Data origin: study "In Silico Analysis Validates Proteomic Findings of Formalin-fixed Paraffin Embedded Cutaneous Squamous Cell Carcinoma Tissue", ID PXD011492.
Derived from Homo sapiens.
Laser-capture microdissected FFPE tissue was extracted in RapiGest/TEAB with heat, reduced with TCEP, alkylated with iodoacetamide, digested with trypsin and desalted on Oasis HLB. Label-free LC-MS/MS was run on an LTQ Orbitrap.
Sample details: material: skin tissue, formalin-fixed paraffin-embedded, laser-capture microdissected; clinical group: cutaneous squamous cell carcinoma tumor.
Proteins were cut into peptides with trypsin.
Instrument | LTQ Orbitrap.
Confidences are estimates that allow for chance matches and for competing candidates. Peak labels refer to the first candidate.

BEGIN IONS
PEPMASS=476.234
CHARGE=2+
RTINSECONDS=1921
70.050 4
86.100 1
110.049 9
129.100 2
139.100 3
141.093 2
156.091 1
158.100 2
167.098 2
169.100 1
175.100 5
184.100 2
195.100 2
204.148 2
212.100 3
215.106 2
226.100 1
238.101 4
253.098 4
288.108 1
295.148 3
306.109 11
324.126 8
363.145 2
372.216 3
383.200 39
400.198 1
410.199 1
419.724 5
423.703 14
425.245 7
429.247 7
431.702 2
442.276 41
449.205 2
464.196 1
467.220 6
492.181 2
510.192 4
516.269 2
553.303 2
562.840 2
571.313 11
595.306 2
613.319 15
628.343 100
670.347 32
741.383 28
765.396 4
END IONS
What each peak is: y4 = 442.276; y5 = 571.313; y6 = 628.343; y7 = 765.396; y7²⁺ = 383.200; b3 = 324.126; b5 = 510.192; y4-NH3 = 425.245; y5-H2O = 553.303; y8-H2O²⁺ = 431.702; b4-H2O = 363.145; b5-H2O = 492.181; p-H2O²⁺ = 467.220
Possible peptides:
  ADHGEPIGR [0.95]
Molecular formula: C39H62N14O14
Calculated mass: 950.4570 Da
Bonds covered: 4 of 8